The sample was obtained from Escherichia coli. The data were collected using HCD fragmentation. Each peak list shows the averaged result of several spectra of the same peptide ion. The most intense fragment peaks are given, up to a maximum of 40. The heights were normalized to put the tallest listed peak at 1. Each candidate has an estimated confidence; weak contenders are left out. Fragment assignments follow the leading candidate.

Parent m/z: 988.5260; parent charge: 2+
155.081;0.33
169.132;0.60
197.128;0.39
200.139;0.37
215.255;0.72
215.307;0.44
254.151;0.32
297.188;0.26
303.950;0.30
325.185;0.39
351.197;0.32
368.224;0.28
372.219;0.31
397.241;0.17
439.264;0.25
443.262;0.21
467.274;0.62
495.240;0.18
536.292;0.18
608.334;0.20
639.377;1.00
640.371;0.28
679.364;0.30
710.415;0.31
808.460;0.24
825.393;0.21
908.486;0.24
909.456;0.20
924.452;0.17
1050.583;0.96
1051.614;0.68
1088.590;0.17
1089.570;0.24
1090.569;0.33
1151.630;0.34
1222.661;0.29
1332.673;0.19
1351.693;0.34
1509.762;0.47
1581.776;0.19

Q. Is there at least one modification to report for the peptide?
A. Modifications to report: none.

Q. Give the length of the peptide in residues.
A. A total of 22 residues.

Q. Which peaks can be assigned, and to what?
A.
155.081: b2
169.132: internal PV-CO
197.128: internal PV
200.139: internal AK
254.151: b3
297.188: a4
325.185: b4
372.219: y3
439.264: a6
443.262: y4
467.274: b6
536.292: b7-H2O
639.377: y6
640.371: y6 iso1
710.415: y7
825.393: b10
1050.583: y11
1151.630: y12
1222.661: y13
1351.693: y14
1509.762: y16

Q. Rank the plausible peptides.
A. GPVAAASAEATPATAAPVAKPQ
Match confidence: 0.99
Alternative assignments: nothing close

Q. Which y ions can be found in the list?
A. y3, y4, y6, y7, y11, y12, y13, y14 and y16.

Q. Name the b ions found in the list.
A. b2, b3, b4, b6 and b10.